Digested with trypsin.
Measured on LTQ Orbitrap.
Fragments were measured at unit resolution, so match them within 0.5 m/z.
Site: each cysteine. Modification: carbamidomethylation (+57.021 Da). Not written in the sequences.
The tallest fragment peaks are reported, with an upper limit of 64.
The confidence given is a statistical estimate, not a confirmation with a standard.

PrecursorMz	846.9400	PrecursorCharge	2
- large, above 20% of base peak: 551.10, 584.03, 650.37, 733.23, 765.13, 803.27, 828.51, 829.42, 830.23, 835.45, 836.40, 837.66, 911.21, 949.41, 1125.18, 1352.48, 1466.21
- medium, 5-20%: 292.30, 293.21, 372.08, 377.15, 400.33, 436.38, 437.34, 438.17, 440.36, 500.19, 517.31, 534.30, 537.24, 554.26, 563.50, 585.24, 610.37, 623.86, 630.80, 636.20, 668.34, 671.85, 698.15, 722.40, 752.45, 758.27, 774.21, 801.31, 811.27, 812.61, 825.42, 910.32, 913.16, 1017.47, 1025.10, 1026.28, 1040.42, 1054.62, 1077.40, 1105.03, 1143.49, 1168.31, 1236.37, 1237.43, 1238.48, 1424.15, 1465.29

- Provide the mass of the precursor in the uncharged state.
  Mass (neutral) 1691.865 Da, computed as (m/z − 1.00728) × 2.

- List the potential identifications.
  QVIDCQLADVNNLGK(+6.02) [0.99]

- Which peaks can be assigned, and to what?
  437.34 y4; 551.10 y5; 650.37 y6; 765.13 y7; 836.40 y8; 949.41 y9; 1077.40 y10; 1237.43 y11; 733.23 y13++; 910.32 b8-H2O; 911.21 b8-NH3; 1352.48 y12 or b12-H2O; 837.66 prec-H2O++

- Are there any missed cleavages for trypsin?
  None were missed.

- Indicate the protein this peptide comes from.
  Cytosol aminopeptidase (Lap3, Q9CPY7), residues 441 to 455.